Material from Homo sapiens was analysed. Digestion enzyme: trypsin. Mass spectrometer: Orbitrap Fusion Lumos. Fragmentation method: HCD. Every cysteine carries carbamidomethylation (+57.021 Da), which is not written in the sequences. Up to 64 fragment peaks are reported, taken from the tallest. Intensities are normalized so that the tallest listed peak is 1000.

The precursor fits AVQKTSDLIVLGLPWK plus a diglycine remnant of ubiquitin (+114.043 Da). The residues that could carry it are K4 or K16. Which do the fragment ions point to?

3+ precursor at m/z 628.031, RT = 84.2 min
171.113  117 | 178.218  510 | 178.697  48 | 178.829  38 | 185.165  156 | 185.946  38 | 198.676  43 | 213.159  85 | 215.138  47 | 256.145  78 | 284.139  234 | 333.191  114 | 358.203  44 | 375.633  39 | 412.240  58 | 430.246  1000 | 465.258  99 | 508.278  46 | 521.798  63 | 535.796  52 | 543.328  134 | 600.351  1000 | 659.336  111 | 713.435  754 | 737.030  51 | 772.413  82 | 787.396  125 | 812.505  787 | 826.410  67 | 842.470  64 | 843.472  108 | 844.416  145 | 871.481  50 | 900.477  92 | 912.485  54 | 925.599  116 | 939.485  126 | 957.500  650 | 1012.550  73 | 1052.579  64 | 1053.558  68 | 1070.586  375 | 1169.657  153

What is seen for y(3) at 430.246, y(5) at 600.351 and y(7) at 812.505 fits K4 and does not fit K16. The location is K4: AVQK[GG]TSDLIVLGLPWK.

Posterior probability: 0.99
Annotation: y(3) at 430.25 | y(5) at 600.35 | y(7) at 812.51 | y(6) at 713.44 | b(8) at 957.50 | b(9) at 1070.59 | PW internal at 284.14 | IV-CO internal at 185.17 | b(10) at 1169.66 | b(7) at 844.42 | y(4) at 543.33 | b(8)-H2O at 939.49 | b(2) at 171.11 | y(2) at 333.19 | IV internal at 213.16 | PW-CO internal at 256.15 | b(9)-NH3 at 1053.56 | b(7)-H2O at 826.41 | b(9)-H2O at 1052.58 | b(9)^2 at 535.80